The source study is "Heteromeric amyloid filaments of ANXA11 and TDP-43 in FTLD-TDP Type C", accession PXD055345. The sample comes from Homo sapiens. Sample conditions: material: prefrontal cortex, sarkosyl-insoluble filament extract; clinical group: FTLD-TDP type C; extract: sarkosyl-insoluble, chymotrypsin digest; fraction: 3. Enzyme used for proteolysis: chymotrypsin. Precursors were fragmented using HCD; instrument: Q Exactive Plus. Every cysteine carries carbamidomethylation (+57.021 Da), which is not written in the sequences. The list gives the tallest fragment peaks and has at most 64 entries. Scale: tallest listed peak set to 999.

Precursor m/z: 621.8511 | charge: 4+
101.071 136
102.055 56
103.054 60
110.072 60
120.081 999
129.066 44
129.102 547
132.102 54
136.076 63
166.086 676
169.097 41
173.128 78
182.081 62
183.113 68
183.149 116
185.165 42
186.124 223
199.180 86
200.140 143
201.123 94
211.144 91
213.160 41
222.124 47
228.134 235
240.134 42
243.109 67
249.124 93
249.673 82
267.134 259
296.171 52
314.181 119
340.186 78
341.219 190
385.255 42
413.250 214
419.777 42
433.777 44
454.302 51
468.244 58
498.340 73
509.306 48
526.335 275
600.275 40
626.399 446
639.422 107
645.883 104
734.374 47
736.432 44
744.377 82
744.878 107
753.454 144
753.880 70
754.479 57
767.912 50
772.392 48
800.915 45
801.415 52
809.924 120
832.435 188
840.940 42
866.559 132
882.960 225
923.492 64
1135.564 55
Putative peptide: GKQVIINLINQKGSEKPLEQTF
Confidence: 99%
Formula: C111H186N30O34
Mass error: +0.2 ppm
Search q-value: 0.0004
Precursor neutral mass: 2483.375 Da
Peak identities:
- Q immonium, 101.07
- E immonium, 102.06
- F immonium, 120.08
- y1, 166.09
- b2-NH3, 169.10
- PL-CO internal, 183.15
- VI-CO internal, 185.17
- b2, 186.12
- QV-CO internal, 200.14
- PL internal, 211.14
- VI internal, 213.16
- QV internal, 228.13
- NQ internal, 243.11
- y2-H2O, 249.12
- y2, 267.13
- b3-H2O, 296.17
- b3, 314.18
- PLE internal, 340.19
- QVI internal, 341.22
- a4, 385.26
- b4, 413.25
- b8++, 433.78
- QVII internal, 454.30
- PLEQ internal, 468.24
- a5, 498.34
- b5-NH3, 509.31
- b5, 526.34
- b6, 639.42
- y6, 734.37
- b7-NH3, 736.43
- y13-H2O++, 744.38
- y13-NH3++, 744.88
- b7, 753.45
- y14-H2O++, 800.92
- y14-NH3++, 801.42
- y14++, 809.92
- y16++, 923.49
- y10, 1135.56